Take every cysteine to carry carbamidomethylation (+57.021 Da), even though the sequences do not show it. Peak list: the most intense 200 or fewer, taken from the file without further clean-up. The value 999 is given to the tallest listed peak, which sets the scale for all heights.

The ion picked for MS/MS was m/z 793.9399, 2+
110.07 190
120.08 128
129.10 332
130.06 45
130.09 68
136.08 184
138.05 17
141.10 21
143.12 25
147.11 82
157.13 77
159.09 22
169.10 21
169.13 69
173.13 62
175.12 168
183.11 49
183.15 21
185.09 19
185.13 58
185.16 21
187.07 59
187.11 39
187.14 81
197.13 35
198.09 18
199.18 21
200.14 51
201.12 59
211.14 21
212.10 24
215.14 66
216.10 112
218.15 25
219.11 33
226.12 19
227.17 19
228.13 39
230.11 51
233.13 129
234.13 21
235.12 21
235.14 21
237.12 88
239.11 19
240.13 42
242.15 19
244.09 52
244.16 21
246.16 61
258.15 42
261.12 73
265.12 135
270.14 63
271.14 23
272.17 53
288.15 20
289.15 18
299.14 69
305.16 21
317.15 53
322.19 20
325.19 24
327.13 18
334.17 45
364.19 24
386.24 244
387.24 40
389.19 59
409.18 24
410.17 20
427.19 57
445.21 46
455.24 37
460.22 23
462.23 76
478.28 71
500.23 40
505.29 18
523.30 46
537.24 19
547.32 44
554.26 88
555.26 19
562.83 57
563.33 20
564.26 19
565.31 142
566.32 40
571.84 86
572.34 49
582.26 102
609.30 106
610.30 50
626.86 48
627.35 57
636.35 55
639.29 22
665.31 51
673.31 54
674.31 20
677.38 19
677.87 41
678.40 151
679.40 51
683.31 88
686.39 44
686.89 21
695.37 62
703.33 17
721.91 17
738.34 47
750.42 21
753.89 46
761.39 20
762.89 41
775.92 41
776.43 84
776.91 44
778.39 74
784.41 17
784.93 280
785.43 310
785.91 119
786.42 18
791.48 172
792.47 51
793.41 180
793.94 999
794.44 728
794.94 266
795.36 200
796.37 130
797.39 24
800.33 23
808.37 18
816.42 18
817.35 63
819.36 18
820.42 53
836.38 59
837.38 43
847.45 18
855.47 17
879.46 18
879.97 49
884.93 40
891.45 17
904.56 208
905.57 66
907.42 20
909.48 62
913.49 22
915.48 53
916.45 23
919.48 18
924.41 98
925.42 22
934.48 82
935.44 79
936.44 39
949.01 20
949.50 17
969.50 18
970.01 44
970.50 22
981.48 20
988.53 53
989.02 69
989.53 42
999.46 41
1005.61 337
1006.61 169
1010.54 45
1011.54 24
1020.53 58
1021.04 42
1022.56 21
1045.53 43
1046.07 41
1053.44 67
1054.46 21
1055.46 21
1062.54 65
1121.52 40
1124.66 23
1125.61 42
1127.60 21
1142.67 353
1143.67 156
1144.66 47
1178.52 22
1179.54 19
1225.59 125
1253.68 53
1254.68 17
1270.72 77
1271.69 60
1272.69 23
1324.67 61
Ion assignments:
m/z 175.12: y1 +R
m/z 322.19: y2 +F
m/z 478.28: y4 +GV
m/z 565.31: y5 +S
m/z 678.40: y6 +L
m/z 791.48: y7 +L
m/z 904.56: y8 +L
m/z 1005.61: y9 +T
m/z 1142.67: y10 +H
m/z 571.84: y10(2+)
m/z 1270.72: y11 +Q
m/z 686.39: y12(2+) +T
m/z 721.91: y13(2+) +A
m/z 750.42: y14(2+) +G
m/z 216.10: b3 +SGA
m/z 317.15: b4 +T
m/z 445.21: b5 +Q
m/z 582.26: b6 +H
m/z 683.31: b7 +T
m/z 909.48: b9 +LL
m/z 455.24: b9(2+)
m/z 1022.56: b10 +L
m/z 305.16: y2-17
m/z 1124.66: y10-18
m/z 562.83: y10-18(2+)
m/z 626.86: y11-18(2+)
m/z 627.35: y11-17(2+)
m/z 677.38: y12-18(2+)
m/z 677.87: y12-17(2+)
m/z 198.09: b3-18
m/z 299.14: b4-18
m/z 427.19: b5-18
m/z 564.26: b6-18
m/z 665.31: b7-18
m/z 778.39: b8-18
m/z 784.93: parent-18(2+)
m/z 785.43: parent-17(2+)
m/z 793.94: parent(2+)
m/z 173.13: internal LS-28
m/z 183.11: internal LS-18
m/z 187.14: internal TL-28
m/z 197.13: internal TL-18
m/z 199.18: internal LL-28
m/z 201.12: internal LS
m/z 212.10: internal TQ-18
m/z 215.14: internal TL
m/z 227.17: internal LL
m/z 230.11: internal TQ
m/z 239.11: internal HT
m/z 240.13: internal LSG-18
m/z 258.15: internal LSG
m/z 110.07: H immonium
m/z 120.08: F immonium
m/z 566.32: y5 isotope
m/z 572.34: y10(2+) isotope
m/z 679.40: y6 isotope
m/z 686.89: y12(2+) isotope
m/z 794.44: parent(2+) isotope
m/z 794.94: parent(2+) 2nd isotope
m/z 905.57: y8 isotope
m/z 1006.61: y9 isotope
m/z 1143.67: y10 isotope
Ranking: {"SGATQHTLLLSGVFR": "99%"}
Mods: none; Molecular formula: C70H115N21O21; Calculated mass: 1585.8576 Da; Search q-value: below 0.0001; Order not fixed by the main ion series: G12-V13
Probably co-isolated: TYVYQNSWGLTTR (2+, m/z 794.89): b2 265.12, b3 364.19, y5 547.32, y10 1225.59, y11 1324.67

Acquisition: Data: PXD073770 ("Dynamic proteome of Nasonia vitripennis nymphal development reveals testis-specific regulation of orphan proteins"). Taxon: Nasonia vitripennis. The peptides result from digestion with trypsin. Measured on Q Exactive HF.